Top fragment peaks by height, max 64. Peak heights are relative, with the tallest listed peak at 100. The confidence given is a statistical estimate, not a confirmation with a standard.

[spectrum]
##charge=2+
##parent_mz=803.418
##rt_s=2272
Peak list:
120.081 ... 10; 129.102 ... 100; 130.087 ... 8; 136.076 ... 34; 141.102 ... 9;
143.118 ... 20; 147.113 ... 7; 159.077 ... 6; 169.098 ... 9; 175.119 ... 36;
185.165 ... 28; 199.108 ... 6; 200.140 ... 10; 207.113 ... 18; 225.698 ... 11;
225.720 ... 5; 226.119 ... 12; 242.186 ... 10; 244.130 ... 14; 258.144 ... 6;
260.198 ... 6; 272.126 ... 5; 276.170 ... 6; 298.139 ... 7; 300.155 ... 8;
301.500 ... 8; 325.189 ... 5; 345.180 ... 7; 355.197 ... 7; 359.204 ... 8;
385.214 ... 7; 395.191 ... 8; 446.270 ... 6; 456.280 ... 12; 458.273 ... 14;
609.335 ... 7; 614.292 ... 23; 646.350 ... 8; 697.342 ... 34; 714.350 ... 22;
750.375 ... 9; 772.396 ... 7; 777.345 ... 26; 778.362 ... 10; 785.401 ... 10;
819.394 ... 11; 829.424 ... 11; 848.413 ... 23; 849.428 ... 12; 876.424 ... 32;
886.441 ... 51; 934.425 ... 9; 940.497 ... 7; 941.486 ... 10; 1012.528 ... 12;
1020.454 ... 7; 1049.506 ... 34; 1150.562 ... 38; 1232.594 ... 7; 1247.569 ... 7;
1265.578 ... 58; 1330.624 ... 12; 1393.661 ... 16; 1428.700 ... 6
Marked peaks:
imm Y 136.076
y1 175.119
a2 185.165
int KDT 345.180
y4 446.270
b4 456.280
y5 609.335
y12 2+ 697.342
y6 772.396
y7 829.424
y8 886.441
y9 1049.506
y10 1150.562
y11-H2O 1247.569
y11 1265.578
y12 1393.661
Top candidate: VLKDTYGGYYTLGR
Confidence: 99%
PTMs: none
Elemental formula: C74H112N18O22
Monoisotopic mass: 1604.8199 Da
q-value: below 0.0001
Taxon: Streptomyces peucetius
Order not fixed by the main ion series: V1-L2, T11-G13

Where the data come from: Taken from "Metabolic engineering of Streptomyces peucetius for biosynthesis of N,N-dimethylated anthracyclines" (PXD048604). Sample organism: Streptomyces peucetius subsp. caesius. Peptides were produced with trypsin as the protease. The instrument was Q Exactive HF, and the fragmentation method was HCD.